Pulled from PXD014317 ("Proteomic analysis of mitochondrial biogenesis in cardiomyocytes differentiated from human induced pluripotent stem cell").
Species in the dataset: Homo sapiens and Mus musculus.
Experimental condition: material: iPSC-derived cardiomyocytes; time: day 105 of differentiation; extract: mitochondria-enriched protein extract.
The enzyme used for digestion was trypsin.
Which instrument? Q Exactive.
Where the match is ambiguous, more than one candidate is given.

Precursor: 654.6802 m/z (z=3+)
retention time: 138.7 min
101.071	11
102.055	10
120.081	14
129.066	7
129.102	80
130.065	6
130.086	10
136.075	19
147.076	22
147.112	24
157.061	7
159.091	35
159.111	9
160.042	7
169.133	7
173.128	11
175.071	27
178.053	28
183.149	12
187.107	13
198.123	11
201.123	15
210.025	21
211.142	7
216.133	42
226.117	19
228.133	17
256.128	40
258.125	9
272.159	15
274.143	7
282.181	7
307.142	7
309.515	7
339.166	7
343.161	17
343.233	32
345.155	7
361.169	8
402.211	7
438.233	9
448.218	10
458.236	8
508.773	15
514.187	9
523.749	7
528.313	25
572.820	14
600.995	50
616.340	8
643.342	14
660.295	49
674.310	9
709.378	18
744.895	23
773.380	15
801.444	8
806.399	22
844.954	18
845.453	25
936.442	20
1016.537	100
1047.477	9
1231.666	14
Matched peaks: internal GA-CO = 101.07, internal GA = 129.07, y1-H2O = 129.10, y1-NH3 = 130.09, imm. Y = 136.08, a2 = 147.08, y1 = 147.11, b2-H2O = 157.06, imm. W = 159.09, internal SV-CO = 159.11, internal SL-CO = 173.13, b2 = 175.07, internal PI-CO = 183.15, internal SV = 187.11, internal SK-H2O = 198.12, internal SL = 201.12, internal PI = 211.14, internal SK = 216.13, internal GAP = 226.12, b3-H2O = 256.13, internal AW = 258.13, internal SLA = 272.16, b3 = 274.14, b4-H2O = 343.16, y3 = 343.23, internal AWS = 345.16, b4 = 361.17, internal WSK = 402.21, internal SLAW = 458.24, y10²⁺ = 508.77, y6 = 528.31, y11²⁺ = 572.82, y12²⁺ = 616.34, y7 = 643.34, y13²⁺ = 709.38, y14²⁺ = 744.90, y15²⁺ = 801.44, y8 = 806.40, y16²⁺ = 844.95, y16²⁺ M+1 = 845.45, y10 = 1016.54, y12 = 1231.67
Sequence: SSVSLAWSKPIYDGGAPVK (prob. 99%)
Elemental formula: C90H140N22O27
Theoretical neutral mass: 1961.0258 Da
Precursor mass error: -3.6 ppm
Matched intensity: 72%
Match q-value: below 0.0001
Observed mass: 1961.019 Da
Residues whose order the peaks leave open: P10-I11, G14-A16, P17-V18